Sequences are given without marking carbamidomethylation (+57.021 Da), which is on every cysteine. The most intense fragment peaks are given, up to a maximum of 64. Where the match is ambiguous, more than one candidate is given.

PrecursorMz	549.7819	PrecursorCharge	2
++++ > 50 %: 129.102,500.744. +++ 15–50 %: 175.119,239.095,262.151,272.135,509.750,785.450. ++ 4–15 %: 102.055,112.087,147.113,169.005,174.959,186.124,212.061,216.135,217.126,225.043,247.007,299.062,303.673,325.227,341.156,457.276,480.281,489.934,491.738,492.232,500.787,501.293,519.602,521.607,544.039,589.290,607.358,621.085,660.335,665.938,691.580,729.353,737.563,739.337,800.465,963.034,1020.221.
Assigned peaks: nothing assigned
Putative peptide: unidentified

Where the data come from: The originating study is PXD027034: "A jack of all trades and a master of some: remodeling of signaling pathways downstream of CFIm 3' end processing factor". This sample is of Homo sapiens origin. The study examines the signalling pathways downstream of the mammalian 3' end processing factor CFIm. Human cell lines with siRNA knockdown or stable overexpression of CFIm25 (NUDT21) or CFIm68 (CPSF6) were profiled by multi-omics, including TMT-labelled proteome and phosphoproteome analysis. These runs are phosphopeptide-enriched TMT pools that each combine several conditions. Experimental condition: material: cultured cells (cell line). The mass spectrometer used for acquisition was Q Exactive HF.